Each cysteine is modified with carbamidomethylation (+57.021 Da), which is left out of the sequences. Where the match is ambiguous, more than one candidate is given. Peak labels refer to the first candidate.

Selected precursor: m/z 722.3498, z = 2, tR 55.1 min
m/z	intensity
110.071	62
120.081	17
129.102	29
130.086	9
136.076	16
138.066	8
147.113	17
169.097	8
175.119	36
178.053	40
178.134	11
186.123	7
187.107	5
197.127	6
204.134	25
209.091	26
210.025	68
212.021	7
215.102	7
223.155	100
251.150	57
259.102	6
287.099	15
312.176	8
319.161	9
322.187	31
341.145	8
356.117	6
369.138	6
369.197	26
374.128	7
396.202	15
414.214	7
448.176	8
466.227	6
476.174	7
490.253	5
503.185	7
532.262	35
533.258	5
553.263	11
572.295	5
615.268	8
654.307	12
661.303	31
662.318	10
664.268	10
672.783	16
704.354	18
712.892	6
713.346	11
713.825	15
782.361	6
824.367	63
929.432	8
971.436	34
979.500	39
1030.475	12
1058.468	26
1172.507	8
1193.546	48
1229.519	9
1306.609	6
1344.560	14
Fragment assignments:
* 147.11 = y(1)
* 204.13 = y(2)
* 319.16 = y(3)
* 466.23 = y(4)
* 553.26 = y(5)
* 654.31 = y(6)
* 782.36 = y(7)
* 929.43 = y(8)
* 1030.48 = y(9)
* 1193.55 = y(10)
* 1306.61 = y(11)
* 251.15 = b(2)
* 414.21 = b(3)
* 662.32 = b(5)
* 129.10 = y(1)-H2O
* 130.09 = y(1)-NH3
* 186.12 = y(2)-H2O
* 187.11 = y(2)-NH3
* 396.20 = b(3)-H2O
* 223.16 = a(2)
* 713.35 = parent-H2O++
* 713.83 = parent-NH3++
* 110.07 = imm H
* 120.08 = imm F
* 136.08 = imm Y
Best match: HIYTFQTSFDGK
Conf.: secure
Chemical formula: C67H94N16O20 | Precursor mass error: +1.4 ppm | Explained intensity: 43% | Bonds covered: 11 of 11 | From protein: E3 ubiquitin-protein ligase TRIM31 (Trim31, Q8R0K2) | Position in protein: 478-489 | Species: Mus musculus | Observed mass: 1442.685 Da | Order not fixed by the main ion series: none

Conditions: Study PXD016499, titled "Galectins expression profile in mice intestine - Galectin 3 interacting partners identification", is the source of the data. Material from Mus musculus was analysed. Sample conditions: strain: C57BL/6; material: jejunum enterocytes. Protein digestion was performed with trypsin. Ion dissociation was performed by HCD.